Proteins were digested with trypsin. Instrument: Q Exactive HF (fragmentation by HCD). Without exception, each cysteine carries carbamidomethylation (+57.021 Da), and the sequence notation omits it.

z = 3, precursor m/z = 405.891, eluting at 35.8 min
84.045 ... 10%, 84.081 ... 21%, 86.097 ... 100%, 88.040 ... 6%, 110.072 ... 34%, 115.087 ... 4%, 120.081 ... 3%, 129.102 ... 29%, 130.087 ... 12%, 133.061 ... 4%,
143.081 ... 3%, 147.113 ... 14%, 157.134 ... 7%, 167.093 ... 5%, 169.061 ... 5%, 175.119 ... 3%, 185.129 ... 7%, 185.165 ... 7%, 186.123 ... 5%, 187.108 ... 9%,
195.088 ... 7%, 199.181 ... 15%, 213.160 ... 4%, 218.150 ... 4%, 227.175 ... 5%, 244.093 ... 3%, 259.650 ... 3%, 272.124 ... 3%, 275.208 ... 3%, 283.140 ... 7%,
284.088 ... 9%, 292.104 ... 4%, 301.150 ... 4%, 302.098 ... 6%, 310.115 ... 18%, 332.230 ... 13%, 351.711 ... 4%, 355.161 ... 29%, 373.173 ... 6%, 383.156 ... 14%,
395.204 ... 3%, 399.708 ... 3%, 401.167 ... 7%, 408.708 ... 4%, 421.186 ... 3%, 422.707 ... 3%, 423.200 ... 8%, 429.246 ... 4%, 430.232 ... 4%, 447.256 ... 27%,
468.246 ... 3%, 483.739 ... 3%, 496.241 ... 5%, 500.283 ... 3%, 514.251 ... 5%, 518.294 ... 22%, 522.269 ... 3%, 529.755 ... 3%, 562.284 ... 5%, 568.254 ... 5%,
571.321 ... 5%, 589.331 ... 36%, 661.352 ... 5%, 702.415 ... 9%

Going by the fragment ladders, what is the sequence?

Charge 3+ and m/z 405.891 put the neutral mass of the precursor at 1214.651 Da.

The y series goes from the C-terminus, and its starting value is water plus a proton (19.018):
y1 147.113: +128.095 = K
y2 275.208: +128.095 = K
y3 332.230: +57.022 = G
y4 447.256: +115.026 = D
y5 518.294: +71.038 = A
y6 589.331: +71.037 = A
y7 702.415: +113.084 = L/I
The whole peptide (MH+) lies 513.24 above the last y ion, matching residues not identified by this step

b fragments, read from the N-terminus, starting with one proton (1.007):
b? 302.098: +301.091 = tentatively D + W, order unknown
b? 401.167: +99.069 = V
b? 514.251: +113.084 = L/I

That gives (301.091 Da)VLLAADGKK; these steps do not settle the rest. I and L are not distinguished.

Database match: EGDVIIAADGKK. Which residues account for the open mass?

- EGD: calculated 301.091, observed 301.091
Calculated mass 1214.651 Da; observed 1214.651 Da.

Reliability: 99%
Peak annotations:
| m/z | ion |
|---|---|
| 84.05 | imm E-H2O |
| 84.08 | imm K-NH3 |
| 86.10 | imm L/I |
| 88.04 | imm D |
| 115.09 | int(AA-CO) |
| 129.10 | y1-H2O |
| 130.09 | y1-NH3 |
| 143.08 | int(AA) |
| 147.11 | y1 |
| 157.13 | int(IA-CO) |
| 169.06 | b2-H2O |
| 185.13 | int(IA) |
| 185.17 | int(VI-CO) |
| 186.12 | int(GK) |
| 199.18 | int(II-CO) |
| 213.16 | int(VI) |
| 227.18 | int(II) |
| 244.09 | int(ADG) |
| 259.65 | y5^2 |
| 272.12 | int(GDV) |
| 275.21 | y2 |
| 284.09 | b3-H2O |
| 301.15 | int(DGK) |
| 302.10 | b3 |
| 332.23 | y3 |
| 351.71 | y7^2 |
| 373.17 | a4 |
| 383.16 | b4-H2O |
| 401.17 | b4 |
| 429.25 | y4-H2O |
| 430.23 | y4-NH3 |
| 447.26 | y4 |
| 496.24 | b5-H2O |
| 500.28 | y5-H2O |
| 514.25 | b5 |
| 518.29 | y5 |
| 571.32 | y6-H2O |
| 589.33 | y6 |
| 702.42 | y7 |